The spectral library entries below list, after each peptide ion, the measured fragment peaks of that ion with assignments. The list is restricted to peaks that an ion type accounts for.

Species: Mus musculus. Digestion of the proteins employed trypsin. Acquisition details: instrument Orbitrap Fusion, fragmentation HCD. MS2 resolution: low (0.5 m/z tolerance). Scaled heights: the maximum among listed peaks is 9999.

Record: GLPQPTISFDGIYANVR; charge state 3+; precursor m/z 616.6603
136.13 <2129> "imm Y"; 143.07 <2154> "a2"; 157.11 <1228> "y1-18"; 240.21 <1297> "a3"; 257.21 <923> "y2-17"; 311.81 <2119> "y5^2+"; 388.33 <1615> "y3"; 459.31 <3840> "y4"
557.29 <1443> "b11^2+"; 622.35 <9999> "y5"; 623.36 <2890> "y5 isotope"; 727.16 <1385> "y13^2+"; 735.29 <1466> "y6"; 792.45 <1615> "y7"; 837.43 <649> "b16^2+"; 907.46 <1555> "y8"
1054.55 <446> "y9"; 1056.49 <410> "b10"; 1095.53 <377> "b11-18"; 1113.68 <823> "b11"; 1114.61 <486> "b11 isotope"; 1141.60 <726> "y10"; 1142.63 <335> "y10 isotope"; 1226.67 <199> "b12"
1254.80 <215> "y11"
Estimated probability: 99%

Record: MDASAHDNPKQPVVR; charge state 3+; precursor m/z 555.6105
175.16 <2806> "y1"; 219.12 <2131> "a2"; 235.60 <1703> "y4^2+"; 247.05 <4780> "b2"; 318.16 <1127> "b3"; 449.95 <1936> "y12^3+"; 470.32 <9999> "y4"; 471.35 <2752> "y4 isotope"
473.68 <1914> "y13^3+"; 595.38 <5265> "y10^2+"; 598.40 <5163> "y5"; 630.99 <5168> "y11^2+"; 674.49 <4887> "y12^2+"; 709.79 <5017> "y13^2+"; 758.62 <1728> "y14-18^2+"; 767.56 <9953> "y14^2+"
823.59 <3433> "y7"; 824.48 <1352> "y7 isotope"; 842.42 <1335> "b8"; 920.59 <478> "y8-17"; 937.59 <2195> "y8"; 938.63 <754> "y8 isotope"; 1035.61 <565> "y9-17"; 1036.69 <355> "y9-17 isotope"
1052.59 <2530> "y9"; 1053.56 <852> "y9 isotope"; 1067.54 <327> "b10"; 1189.74 <225> "y10"; 1260.66 <109> "y11"
Estimated probability: 99%

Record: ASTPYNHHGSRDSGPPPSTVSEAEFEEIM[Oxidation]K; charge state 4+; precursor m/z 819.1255
147.04 <1939> "y1"; 357.08 <3452> "b4"; 522.43 <2915> "b15^3+"; 536.15 <2601> "y4"; 662.10 <3831> "b12^2+"; 665.35 <5006> "y5"; 754.77 <4817> "b22^3+"; 812.27 <7492> "y6"
941.30 <6866> "y7"; 965.17 <9999> "b19-18^2+ or b9"; 974.16 <5951> "b19^2+"; 1012.38 <4017> "y8"; 1023.69 <6483> "b20^2+"; 1057.99 <3331> "b21-18^2+"; 1131.56 <3032> "b22^2+"; 1228.43 <5491> "y10"
1229.58 <2988> "y10 isotope"; 1231.92 <2579> "b24^2+"
Estimated probability: 99%

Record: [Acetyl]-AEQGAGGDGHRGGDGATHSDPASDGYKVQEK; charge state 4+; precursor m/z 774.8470
129.02 <324> "y1-18"; 147.06 <219> "y1"; 243.08 <923> "b2"; 258.09 <725> "y2-18"; 371.12 <498> "b3"; 372.20 <159> "b3 isotope"; 426.33 <554> "y7^2+"; 428.21 <1024> "b4"
429.29 <253> "b4 isotope"; 499.29 <278> "b5"; 611.30 <1201> "y11^2+"; 626.13 <1133> "b20^3+"; 710.26 <2317> "b8-18"; 770.71 <5726> "p-18^4+"; 866.89 <3517> "y16^2+ or y26^3+"; 890.68 <2412> "y27^3+"
903.50 <963> "y28-18^3+"; 909.70 <9999> "y28^3+"; 938.51 <1340> "b20^2+"; 946.58 <1878> "y29-17^3+ or y29-18^3+"; 952.25 <2050> "y29^3+"; 1053.48 <230> "y9"; 1123.76 <273> "b24^2+"; 1221.60 <788> "y11"
1222.67 <444> "y11 isotope"; 1242.64 <217> "y24^2+"
Estimated probability: 99%